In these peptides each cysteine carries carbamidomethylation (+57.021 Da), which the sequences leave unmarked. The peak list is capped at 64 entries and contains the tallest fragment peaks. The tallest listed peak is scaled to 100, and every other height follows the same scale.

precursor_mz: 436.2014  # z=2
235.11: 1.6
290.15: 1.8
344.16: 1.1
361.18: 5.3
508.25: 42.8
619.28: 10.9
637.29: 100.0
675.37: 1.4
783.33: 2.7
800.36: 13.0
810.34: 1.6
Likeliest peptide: AYEFADR (confident, 99%)
Modified residues: none; Formula: C39H54N10O13; Precursor mass error: +1.2 ppm; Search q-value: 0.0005; Neutral mass: 870.388 Da
Fragment annotation:
235.11: 1.6 (b2)
290.15: 1.8 (y2)
344.16: 1.1 (y3-NH3)
361.18: 5.3 (y3)
508.25: 42.8 (y4)
619.28: 10.9 (y5-H2O)
637.29: 100.0 (y5)
675.37: 1.4 (?)
783.33: 2.7 (y6-NH3)
800.36: 13.0 (y6)
810.34: 1.6 (?)

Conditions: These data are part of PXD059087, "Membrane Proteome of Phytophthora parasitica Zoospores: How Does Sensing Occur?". Sample origin: Phytophthora nicotianae. Recorded for this sample: material: zoospore cell body membrane fraction; time: zoospore stage; medium: V8 liquid medium, then 2% water agar for 7 days, zoospores released in water; extract: membrane-enriched (Mem-PER), SDS-PAGE gel band in-gel tryptic digest. Proteolysis was carried out with trypsin. Measured on timsTOF Pro.